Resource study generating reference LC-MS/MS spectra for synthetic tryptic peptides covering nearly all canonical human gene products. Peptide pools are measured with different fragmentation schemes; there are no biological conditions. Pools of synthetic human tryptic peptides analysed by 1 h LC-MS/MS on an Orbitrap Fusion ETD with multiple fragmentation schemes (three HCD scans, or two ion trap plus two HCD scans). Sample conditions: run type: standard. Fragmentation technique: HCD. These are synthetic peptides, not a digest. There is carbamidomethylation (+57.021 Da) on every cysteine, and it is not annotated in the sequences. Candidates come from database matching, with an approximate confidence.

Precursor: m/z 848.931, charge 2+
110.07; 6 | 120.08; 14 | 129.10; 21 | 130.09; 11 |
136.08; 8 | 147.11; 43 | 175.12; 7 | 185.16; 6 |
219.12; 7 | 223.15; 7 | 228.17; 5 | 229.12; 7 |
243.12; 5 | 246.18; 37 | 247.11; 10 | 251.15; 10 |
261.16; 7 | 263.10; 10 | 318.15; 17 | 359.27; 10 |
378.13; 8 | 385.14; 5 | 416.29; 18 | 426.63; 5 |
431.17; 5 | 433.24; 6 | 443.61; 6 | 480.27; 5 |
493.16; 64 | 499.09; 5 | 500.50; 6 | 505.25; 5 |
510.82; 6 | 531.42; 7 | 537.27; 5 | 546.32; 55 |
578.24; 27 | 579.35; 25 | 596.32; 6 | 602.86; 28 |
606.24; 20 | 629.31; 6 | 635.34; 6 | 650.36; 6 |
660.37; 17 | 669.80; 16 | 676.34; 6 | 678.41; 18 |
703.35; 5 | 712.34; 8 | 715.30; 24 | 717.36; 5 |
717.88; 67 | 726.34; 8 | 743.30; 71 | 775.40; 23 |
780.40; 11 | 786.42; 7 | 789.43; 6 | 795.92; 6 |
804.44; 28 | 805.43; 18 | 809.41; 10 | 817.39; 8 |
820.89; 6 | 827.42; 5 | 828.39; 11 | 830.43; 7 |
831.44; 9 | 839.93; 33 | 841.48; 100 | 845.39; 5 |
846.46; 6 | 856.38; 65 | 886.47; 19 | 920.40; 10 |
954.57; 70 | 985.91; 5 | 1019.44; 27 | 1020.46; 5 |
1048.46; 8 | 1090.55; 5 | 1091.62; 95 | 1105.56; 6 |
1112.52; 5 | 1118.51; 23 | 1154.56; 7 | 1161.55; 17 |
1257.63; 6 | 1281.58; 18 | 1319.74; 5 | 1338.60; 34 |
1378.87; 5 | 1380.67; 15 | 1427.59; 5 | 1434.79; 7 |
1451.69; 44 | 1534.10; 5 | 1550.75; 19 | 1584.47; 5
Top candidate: FDDDIHIYVYGLVK
Posterior probability: 0.99
Formula: C81H117N17O23
Matched intensity: 74%
Peak assignments: 110.07 = immonium H | 120.08 = immonium F | 129.10 = y1-H2O | 130.09 = y1-NH3 | 136.08 = immonium Y | 147.11 = y1 | 223.15 = internal-IH-CO | 228.17 = y2-H2O | 229.12 = internal-DI | 246.18 = y2 | 251.15 = internal-IH | 263.10 = b2 | 359.27 = y3 | 378.13 = b3 | 416.29 = y4 | 433.24 = internal-VYGL | 493.16 = b4 | 546.32 = y9^2 | 578.24 = a5 | 579.35 = y5 | 602.86 = y10^2 | 606.24 = b5 | 660.37 = y11^2 | 669.80 = b11^2 | 678.41 = y6 | 715.30 = a6 | 717.88 = y12^2 | 726.34 = b12^2 | 743.30 = b6 | 775.40 = y13^2 | 828.39 = a7 | 839.93 = precursor-H2O^2 | 841.48 = y7 | 856.38 = b7 | 954.57 = y8 | 1019.44 = b8 | 1091.62 = y9 | 1118.51 = b9 | 1281.58 = b10 | 1319.74 = y11 | 1338.60 = b11 | 1451.69 = b12 | 1550.75 = b13